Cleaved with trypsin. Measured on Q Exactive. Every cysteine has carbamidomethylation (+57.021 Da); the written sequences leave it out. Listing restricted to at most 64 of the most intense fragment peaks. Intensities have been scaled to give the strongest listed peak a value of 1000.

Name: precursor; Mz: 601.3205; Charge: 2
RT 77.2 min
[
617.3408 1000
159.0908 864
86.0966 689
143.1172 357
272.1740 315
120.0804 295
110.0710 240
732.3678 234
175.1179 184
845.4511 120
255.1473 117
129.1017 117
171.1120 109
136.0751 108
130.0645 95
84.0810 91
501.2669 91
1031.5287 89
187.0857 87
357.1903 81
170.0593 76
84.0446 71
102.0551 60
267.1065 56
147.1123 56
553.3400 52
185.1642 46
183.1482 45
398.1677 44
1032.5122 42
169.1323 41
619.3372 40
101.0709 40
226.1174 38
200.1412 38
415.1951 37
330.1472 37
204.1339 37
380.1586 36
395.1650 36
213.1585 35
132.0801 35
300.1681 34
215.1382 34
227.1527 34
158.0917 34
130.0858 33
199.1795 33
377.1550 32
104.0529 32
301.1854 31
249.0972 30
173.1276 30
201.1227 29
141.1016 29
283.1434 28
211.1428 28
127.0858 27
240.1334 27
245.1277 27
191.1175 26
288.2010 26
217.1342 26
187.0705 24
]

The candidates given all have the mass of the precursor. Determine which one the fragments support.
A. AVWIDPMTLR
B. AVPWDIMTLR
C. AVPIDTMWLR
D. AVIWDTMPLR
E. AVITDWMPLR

Option A, AVWIDPMTLR. Ion matches (b and y): 8 for A, 4 for B, 4 for C, 6 for D and 4 for E.

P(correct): 99%
Fragment matches:
86.0966 → immonium L/I
104.0529 → immonium M
143.1172 → a2
158.0917 → y1-NH3
159.0908 → immonium W
171.1120 → b2
175.1179 → y1
215.1382 → TL internal
288.2010 → y2
300.1681 → y5-H2O²⁺
330.1472 → PMT internal
357.1903 → b3
415.1951 → WID internal
617.3408 → y5
732.3678 → y6
845.4511 → y7
1031.5287 → y8